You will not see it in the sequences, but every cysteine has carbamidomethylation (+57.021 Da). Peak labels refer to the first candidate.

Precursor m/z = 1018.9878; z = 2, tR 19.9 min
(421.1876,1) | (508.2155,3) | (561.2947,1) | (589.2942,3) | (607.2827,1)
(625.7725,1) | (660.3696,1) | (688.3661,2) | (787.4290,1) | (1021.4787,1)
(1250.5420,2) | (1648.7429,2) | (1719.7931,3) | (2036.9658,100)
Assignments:
y4	421.1876
y5	508.2155
y6	607.2827
y11	1250.5420
y11(2+)	625.7725
y15	1648.7429
y16	1719.7931
b6	589.2942
b7	688.3661
b8	787.4290
a7	660.3696
precursor	2036.9658
Sequence: GFIAAEVVHYDDLVSCGGK
P(correct): 0.90
Modified residues: only the fixed ones
Elemental formula: C90H137N23O29S
Monoisotopic mass: 2035.9673 Da
Precursor error: -3.1 ppm
Explained intensity: 98%
Bonds covered: 8 of 18
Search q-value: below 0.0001
Protein's organism: Akkermansia muciniphila
Stretches of unproven order: G1-I3, A5-E6, H9-L13, C16-K19

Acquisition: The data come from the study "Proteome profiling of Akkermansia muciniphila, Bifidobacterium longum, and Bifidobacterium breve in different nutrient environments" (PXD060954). This sample is of Akkermansia muciniphila ATCC BAA-835 origin. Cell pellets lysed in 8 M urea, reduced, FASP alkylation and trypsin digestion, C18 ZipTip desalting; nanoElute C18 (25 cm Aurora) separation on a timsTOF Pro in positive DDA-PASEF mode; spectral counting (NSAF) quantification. Conditions of this sample: strain: ATCC BAA-835; treatment: monoculture; medium: BHI base medium; material: cell pellet; time: 24 h. Proteolysis: trypsin. Spectrometer: timsTOF Pro.